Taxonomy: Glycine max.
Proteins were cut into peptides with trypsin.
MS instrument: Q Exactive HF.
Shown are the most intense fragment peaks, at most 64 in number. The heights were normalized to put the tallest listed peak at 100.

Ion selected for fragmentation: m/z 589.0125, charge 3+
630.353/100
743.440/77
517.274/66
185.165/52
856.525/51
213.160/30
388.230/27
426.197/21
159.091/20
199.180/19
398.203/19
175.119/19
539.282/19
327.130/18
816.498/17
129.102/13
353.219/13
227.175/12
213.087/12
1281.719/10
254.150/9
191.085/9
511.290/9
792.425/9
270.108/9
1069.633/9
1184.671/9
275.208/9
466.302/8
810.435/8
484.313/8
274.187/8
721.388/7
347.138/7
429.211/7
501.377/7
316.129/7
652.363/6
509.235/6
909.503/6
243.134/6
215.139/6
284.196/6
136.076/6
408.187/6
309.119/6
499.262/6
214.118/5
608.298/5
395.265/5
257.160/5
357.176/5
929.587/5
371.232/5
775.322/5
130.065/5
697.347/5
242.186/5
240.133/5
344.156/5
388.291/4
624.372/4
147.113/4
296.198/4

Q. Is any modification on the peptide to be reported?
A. None to report.

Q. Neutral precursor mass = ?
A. Result 1764.016 Da; calc: (m/z − 1.00728) × 3.

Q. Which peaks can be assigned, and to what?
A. y1 = 175.119; y2 = 274.187; y3 = 388.230; y4 = 517.274; y5 = 630.353; y6 = 743.440; y7 = 856.525; y10 = 1069.633; y11 = 1184.671; y12 = 1281.719; b2 = 213.160; b3 = 284.196; b4 = 371.232; b5 = 484.313; b9 = 810.435; b10 = 909.503; y2-NH3 = 257.160; y4-H2O = 499.262; b4-H2O = 353.219; b5-H2O = 466.302; b9-H2O = 792.425; a2 = 185.165; internal LL-CO = 199.180; internal PD = 213.087; internal NV = 214.118; internal LE-CO = 215.139; internal LL = 227.175; internal LE = 243.134; internal PDG = 270.108; internal PDGG = 327.130; internal LEN = 357.176; internal PDGGV = 426.197; internal PDGGVL = 539.282

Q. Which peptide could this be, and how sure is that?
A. {"LVASLPDGGVLLLENVR": "confident"}
Probable co-eluting peptide: M[Oxidation]AQYAEELWELLKK/3 at m/z 589.97, with y1 = 147.113; y2 = 275.208; b3 = 347.138; y3 = 388.291; y4 = 501.377; y6 = 816.498; y7 = 929.587